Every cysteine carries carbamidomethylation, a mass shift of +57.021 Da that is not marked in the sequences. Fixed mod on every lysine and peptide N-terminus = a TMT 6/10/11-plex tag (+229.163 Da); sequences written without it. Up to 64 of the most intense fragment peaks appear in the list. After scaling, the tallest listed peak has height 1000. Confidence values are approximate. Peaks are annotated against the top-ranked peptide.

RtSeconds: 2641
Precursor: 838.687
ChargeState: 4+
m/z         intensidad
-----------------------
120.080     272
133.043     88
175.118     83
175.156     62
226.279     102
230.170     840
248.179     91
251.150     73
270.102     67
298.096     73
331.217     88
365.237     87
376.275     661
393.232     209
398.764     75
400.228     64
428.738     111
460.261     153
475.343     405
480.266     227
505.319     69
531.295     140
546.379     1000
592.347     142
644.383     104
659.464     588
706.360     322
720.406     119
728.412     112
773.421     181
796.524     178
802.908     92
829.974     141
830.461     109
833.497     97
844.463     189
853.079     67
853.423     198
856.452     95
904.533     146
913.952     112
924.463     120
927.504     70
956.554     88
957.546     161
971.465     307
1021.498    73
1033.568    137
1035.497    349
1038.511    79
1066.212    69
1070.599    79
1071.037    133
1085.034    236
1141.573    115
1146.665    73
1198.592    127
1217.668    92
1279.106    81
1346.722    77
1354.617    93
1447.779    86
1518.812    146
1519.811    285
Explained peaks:
mz,ion
376.275,y1
475.343,y2
546.379,y3
659.464,y4
796.524,y5
398.764,y5++
956.554,y6
1070.599,y7
592.347,y8++
393.232,b1
480.266,b2
706.360,b4
853.423,b5
924.463,b6
1038.511,b7
1354.617,b10
913.952,b12++
971.465,b13++
1035.497,b14++
1085.034,b15++
1141.573,b16++
1198.592,b17++
365.237,a1
251.150,internal HL
270.102,internal CH-CO
298.096,internal CH
120.080,F immonium
133.043,C(cam) immonium
230.170,whole tag
Proposed sequence: YSPEFANSNDKDDQVLNCHLAVK
How sure: 99%
Share of listed intensity explained: 65% | Backbone bonds with an ion: 18 of 22 | Source protein: Dehydrodolichyl diphosphate synthase complex subunit NUS1 (NUS1, Q96E22) | Protein positions: 167-189 | Organism: Homo sapiens

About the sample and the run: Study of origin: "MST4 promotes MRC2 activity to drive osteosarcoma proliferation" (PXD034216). The specimen is from Homo sapiens. Recorded for this sample: strain: SaOS-2; material: osteosarcoma cells; tmt mix: MST4 overexpression and empty vector control, three replicates each. The protease used was trypsin. Mass spectrometer Orbitrap Fusion, fragmentation HCD.